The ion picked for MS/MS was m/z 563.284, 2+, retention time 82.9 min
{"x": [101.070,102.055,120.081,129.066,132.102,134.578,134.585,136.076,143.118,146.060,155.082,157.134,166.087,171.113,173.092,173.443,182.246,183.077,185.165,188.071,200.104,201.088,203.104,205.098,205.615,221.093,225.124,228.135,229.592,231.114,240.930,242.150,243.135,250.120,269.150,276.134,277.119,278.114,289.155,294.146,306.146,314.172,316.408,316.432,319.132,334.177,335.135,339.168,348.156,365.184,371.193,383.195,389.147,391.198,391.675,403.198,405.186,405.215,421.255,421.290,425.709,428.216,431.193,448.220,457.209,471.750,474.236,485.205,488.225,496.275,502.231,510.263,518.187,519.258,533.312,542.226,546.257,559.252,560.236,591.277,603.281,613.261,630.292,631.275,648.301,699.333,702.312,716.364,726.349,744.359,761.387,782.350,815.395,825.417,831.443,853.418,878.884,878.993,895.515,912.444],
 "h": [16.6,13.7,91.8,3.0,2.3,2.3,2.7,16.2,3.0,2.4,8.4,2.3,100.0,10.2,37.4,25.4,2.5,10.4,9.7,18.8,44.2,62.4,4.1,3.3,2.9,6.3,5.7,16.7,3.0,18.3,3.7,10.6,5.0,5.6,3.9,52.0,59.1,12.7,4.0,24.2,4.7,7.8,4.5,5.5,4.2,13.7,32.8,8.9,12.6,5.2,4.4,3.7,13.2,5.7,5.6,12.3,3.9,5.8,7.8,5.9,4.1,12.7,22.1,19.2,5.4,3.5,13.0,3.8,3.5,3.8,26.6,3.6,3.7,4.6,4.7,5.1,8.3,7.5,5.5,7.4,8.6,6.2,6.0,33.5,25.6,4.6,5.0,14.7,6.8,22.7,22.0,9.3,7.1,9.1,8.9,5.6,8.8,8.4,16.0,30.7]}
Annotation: 166.087 (y1); 294.146 (y2); 365.184 (y3); 201.088 (b2); 314.172 (b3); 428.216 (b4); 591.277 (b5); 648.301 (b6); 761.387 (b7); 276.134 (y2-H2O); 277.119 (y2-NH3); 348.156 (y3-NH3); 183.077 (b2-H2O); 630.292 (b6-H2O); 631.275 (b6-NH3); 744.359 (b7-NH3); 815.395 (b8-NH3); 173.092 (a2); 143.118 (int. GL-CO); 171.113 (int. GL); 200.104 (int. AQ); 221.093 (int. YG); 225.124 (int. EL-H2O); 228.135 (int. LN); 242.150 (int. GLA); 243.135 (int. EL); 250.120 (int. NY-CO); 278.114 (int. NY); 334.177 (int. YGL); 335.135 (int. NYG); 391.198 (int. LNY); 405.215 (int. YGLA); 448.220 (int. LNYG); 101.070 (imm Q); 102.055 (imm E); 120.081 (imm F); 136.076 (imm Y)
Match: AELNYGLAQF
Match confidence: confident
Alternative assignments: none in contention
Formula: C52H76N12O16
Share of listed intensity explained: 64%
Bonds covered: 8 of 9

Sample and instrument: Species of origin: Homo sapiens. Data were acquired on peptides that had not been treated with a protease. Source instrument: Orbitrap Fusion.